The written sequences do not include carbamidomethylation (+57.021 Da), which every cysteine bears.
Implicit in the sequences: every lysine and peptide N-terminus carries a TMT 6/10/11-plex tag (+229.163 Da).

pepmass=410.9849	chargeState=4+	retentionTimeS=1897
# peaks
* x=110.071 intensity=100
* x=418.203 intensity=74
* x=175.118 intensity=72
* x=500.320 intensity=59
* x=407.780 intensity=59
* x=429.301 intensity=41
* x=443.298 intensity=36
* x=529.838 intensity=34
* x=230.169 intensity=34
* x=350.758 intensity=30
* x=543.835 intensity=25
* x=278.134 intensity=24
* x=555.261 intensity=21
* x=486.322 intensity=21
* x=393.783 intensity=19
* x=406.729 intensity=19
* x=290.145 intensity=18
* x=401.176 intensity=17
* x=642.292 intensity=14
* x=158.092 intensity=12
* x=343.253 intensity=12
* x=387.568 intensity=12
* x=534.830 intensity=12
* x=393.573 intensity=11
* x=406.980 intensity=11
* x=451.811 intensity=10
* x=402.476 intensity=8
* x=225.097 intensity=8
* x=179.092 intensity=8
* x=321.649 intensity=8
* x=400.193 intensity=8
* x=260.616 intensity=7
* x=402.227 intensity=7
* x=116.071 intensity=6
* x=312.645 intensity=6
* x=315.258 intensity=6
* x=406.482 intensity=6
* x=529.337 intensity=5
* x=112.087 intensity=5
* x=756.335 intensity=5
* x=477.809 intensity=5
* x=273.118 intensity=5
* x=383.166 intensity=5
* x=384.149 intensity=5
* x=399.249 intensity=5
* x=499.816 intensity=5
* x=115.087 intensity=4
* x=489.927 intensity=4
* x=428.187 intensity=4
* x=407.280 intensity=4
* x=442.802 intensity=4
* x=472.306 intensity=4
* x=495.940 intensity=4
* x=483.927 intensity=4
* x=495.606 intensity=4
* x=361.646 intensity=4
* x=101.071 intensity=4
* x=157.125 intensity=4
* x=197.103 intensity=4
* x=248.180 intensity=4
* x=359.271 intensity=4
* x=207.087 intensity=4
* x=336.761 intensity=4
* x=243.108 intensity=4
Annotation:
175.118 y1
290.145 y2
418.203 y3
555.261 y4
278.134 y4++
642.292 y5
321.649 y5++
756.335 y6
343.253 b1
350.758 b2++
407.780 b3++
443.298 b4++
500.320 b5++
543.835 b6++
158.092 y1-NH3
273.118 y2-NH3
400.193 y3-H2O
401.176 y3-NH3
312.645 y5-H2O++
534.830 b6-H2O++
315.258 a1
406.482 precursor-H2O++++
406.729 precursor-NH3++++
197.103 int. SH-CO
207.087 int. SH-H2O
225.097 int. SH
472.306 int. KN
101.071 imm Q
110.071 imm H
112.087 imm R-NH3
230.169 intact tag
406.980 precursor-NH3++++ iso1
Proposed sequence: IKNANSHQDR [99%]
PTMs: only the fixed ones | Elemental formula: C63[13C]8H119N21[15N]2O21 | Monoisotopic mass: 1639.9160 Da | Precursor mass error: -3.3 ppm | Explained intensity: 73% | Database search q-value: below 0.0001 | Neutral mass: 1639.910 Da

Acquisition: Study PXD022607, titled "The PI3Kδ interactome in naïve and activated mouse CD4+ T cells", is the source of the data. Sample species: Mus musculus. Sample conditions: material: CD4+ T cell blasts; extract: streptavidin affinity purification; mixed: p110δ-AviTag vs control pull-down, unstimulated vs TCR-stimulated. The protease used was trypsin. MS instrument: Q Exactive Plus | fragmentation: HCD.